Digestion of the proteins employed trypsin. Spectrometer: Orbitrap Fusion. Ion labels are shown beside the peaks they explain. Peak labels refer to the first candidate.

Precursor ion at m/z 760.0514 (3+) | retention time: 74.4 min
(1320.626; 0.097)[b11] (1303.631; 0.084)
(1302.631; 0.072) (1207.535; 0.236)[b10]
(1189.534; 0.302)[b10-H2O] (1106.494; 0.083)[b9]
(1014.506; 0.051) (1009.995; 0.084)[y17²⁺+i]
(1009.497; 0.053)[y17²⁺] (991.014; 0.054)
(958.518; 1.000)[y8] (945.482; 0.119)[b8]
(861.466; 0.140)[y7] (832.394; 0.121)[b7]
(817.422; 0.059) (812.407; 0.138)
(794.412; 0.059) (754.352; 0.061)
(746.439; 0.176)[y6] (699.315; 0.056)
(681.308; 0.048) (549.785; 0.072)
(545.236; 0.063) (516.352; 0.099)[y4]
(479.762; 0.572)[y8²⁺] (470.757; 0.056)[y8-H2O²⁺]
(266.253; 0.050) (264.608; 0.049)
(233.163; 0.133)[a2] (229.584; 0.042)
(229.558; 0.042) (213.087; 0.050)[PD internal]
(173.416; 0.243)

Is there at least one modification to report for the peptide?
Yes. What should be reported: carboxymethylation on C9.

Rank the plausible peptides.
{"LFTFHADIC[+58.0055]TLPDTEKQIK": "99%"}

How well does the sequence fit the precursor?
The mass error is -1.2 ppm, as the calculated m/z is 760.0523.

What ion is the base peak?
m/z 958.518 corresponds to y8, i.e. the last 8 residues (PDTEKQIK), charge 1+.

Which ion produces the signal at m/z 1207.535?
The peak at m/z 1207.535 belongs to b10, i.e. the first 10 residues (LFTFHADICT), charge 1+.